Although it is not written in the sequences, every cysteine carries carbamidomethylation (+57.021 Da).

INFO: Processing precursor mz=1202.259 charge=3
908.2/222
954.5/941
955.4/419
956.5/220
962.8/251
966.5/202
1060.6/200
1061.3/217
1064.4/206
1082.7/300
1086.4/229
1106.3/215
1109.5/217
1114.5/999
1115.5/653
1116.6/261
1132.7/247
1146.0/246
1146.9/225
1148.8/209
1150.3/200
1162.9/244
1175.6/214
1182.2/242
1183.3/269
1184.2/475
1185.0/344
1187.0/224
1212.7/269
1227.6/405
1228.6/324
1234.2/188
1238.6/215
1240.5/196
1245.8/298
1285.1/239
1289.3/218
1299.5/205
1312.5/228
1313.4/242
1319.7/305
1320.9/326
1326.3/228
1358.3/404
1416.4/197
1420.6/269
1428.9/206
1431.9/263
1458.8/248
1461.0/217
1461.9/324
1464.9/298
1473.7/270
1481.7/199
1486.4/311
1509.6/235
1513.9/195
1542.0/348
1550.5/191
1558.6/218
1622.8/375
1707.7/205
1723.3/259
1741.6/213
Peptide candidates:
1) YLCDMPANVM[+15.9949]TPAGLAQEALDVLCPLGVQVSVR at M+1 [very weak]
2) YLCDMPANVM[+15.9949]TPAGLAQ[+0.9840]EALDVLCPLGVQVSVR [very weak]
3) YLCDMPAN[+0.9840]VM[+15.9949]TPAGLAQEALDVLCPLGVQVSVR [very weak]
Fragment matches (best match):
y9 954.5
y10 1114.5
y11 1227.6
b9 1064.4
b11 1312.5
b23^2 1245.8
y9 isotope 955.4
y10 isotope 1115.5
y11 isotope 1228.6

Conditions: The sample originates from Pieris rapae rapae. Experimental condition: health: wild-caught adult male. The proteins underwent trypsin digestion. The instrument in this experiment was Orbitrap Fusion Lumos; ions were fragmented by CID. The fragment scans are low resolution (about ±0.5 m/z).